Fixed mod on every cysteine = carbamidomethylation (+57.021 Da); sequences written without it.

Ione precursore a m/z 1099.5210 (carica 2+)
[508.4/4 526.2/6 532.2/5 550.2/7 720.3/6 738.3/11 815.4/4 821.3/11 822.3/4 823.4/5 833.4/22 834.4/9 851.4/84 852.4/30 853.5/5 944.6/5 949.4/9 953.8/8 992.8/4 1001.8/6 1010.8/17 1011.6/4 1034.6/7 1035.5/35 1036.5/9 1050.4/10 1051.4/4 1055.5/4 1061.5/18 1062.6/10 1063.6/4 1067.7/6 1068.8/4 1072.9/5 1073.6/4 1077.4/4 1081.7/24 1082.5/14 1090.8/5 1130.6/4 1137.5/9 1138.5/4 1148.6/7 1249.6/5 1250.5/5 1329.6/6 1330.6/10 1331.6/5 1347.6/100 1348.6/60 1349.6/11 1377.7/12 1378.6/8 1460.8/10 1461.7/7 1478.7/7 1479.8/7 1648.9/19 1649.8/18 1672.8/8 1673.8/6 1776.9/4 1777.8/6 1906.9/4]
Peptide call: ISHTSPDIPLSTQTGIQENC - 0.99
PTMs: only the fixed ones
Molecular formula: C91H148N26O35S
Intensity explained: 74%
Backbone bonds with an ion: 11 of 19
Precursor neutral mass: 2197.027 Da
Peptide ends: one end was not made by the enzyme
Order not shown by the fragments: I1-S5, P6-D7, P9-L10, G15-I16, E18-N19
Explained peaks: 550.2 [y4], 821.3 [y7], 949.4 [y8], 1050.4 [y9], 1137.5 [y10], 1347.6 [y12], 1460.8 [y13], 1672.8 [y15], 526.2 [b5], 738.3 [b7], 851.4 [b8], 1061.5 [b10], 1148.6 [b11], 1249.6 [b12], 1377.7 [b13], 1478.7 [b14], 1648.9 [b16], 1776.9 [b17], 1010.8 [b19^2+], 532.2 [y4-H2O], 1329.6 [y12-H2O], 1330.6 [y12-NH3], 508.4 [b5-H2O], 833.4 [b8-H2O], 1130.6 [b11-H2O], 823.4 [a8], 822.3 [y7 isotope], 834.4 [b8-H2O isotope], 852.4 [b8 isotope], 1051.4 [y9 isotope], 1062.6 [b10 isotope], 1138.5 [y10 isotope], 1331.6 [y12-NH3 isotope], 1348.6 [y12 isotope], 1378.6 [b13 isotope], 1479.8 [b14 isotope], 1649.8 [b16 isotope], 1673.8 [y15 isotope]

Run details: Recorded for this sample: run type: standard; material: synthetic tryptic peptide pool. Instrument and fragmentation method: Orbitrap Fusion ETD, CID. Fragment masses are of low resolution, good to about 0.5 m/z. Sample: chemically synthesised peptides.